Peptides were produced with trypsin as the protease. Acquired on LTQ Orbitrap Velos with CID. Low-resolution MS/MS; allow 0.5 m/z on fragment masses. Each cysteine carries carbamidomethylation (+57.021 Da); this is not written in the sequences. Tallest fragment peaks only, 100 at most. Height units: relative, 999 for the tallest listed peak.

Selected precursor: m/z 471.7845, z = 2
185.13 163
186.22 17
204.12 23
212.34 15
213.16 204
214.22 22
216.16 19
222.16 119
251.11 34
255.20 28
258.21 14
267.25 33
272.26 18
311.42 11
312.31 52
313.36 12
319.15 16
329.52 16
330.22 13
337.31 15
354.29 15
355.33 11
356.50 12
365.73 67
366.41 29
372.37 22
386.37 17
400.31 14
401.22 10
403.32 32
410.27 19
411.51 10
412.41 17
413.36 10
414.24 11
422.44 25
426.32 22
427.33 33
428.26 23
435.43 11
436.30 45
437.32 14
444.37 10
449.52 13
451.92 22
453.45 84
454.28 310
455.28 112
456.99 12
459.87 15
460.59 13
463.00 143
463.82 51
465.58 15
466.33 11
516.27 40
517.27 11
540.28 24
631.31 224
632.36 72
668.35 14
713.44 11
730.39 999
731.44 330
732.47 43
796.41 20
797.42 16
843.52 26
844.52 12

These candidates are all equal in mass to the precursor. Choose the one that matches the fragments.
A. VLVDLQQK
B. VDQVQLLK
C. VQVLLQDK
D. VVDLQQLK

A, sequence VLVDLQQK. Matched fragment ions of the b and y series: 14 for A, 4 for B, 3 for C and 7 for D.

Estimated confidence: 0.99
Peak identities:
- 185.13: a2
- 213.16: b2
- 312.31: b3
- 365.73: y6++
- 403.32: y3
- 422.44: y7++
- 427.33: b4
- 463.00: p-H2O++
- 516.27: y4
- 517.27: y4 isotope
- 540.28: b5
- 631.31: y5
- 632.36: y5 isotope
- 730.39: y6
- 731.44: y6 isotope
- 796.41: b7
- 843.52: y7
- 844.52: y7 isotope